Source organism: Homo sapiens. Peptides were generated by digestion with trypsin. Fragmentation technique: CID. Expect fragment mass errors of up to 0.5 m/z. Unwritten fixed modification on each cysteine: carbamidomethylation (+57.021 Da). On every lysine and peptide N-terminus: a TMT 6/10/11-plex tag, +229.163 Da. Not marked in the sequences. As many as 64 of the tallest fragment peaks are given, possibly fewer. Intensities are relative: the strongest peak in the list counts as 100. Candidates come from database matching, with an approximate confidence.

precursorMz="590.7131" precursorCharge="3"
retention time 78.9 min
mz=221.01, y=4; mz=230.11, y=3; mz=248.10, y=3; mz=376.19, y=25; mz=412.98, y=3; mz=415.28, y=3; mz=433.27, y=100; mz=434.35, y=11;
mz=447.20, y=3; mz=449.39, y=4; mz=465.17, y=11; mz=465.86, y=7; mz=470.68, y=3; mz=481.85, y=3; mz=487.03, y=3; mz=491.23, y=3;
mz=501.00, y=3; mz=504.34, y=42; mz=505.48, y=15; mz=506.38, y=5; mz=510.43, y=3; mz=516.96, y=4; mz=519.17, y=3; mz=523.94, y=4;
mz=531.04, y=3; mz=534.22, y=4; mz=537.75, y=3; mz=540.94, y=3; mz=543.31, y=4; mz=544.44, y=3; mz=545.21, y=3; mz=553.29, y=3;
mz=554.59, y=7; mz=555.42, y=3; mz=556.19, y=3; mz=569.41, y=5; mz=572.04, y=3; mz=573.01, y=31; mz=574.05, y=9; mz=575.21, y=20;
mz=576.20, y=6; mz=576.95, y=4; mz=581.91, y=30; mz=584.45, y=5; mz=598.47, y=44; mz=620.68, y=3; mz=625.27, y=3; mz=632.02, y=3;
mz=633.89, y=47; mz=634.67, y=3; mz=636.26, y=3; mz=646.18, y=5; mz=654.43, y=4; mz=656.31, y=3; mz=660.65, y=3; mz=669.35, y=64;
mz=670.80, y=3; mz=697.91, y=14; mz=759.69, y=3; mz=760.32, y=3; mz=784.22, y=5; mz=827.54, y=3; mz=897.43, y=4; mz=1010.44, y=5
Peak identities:
  376.19 y1 +K
  433.27 y2 +G
  504.34 y3 +A
  575.21 y4 +A
  646.18 y5 +A
  760.32 y6 +N
  670.80 y11(2+)
  543.31 b3 +SII
  656.31 b4 +L
  897.43 b6 +QL
  1010.44 b7 +L
  598.47 b9(2+) +NA
  633.89 b10(2+) +A
  669.35 b11(2+) +A
  697.91 b12(2+) +G
  434.35 y2 iso1
  505.48 y3 iso1
  576.20 y4 iso1
Proposed sequence: SIILQLLNAAAGK
Match probability: 99%
Modified residues: only the fixed ones | Precursor error: -0.3 ppm | Share of listed intensity explained: 65% | Backbone bonds with an ion: 10 of 12 | Organism: Homo sapiens | Observed mass: 1769.117 Da | Order not shown by the fragments: S1-I2, Q5-L6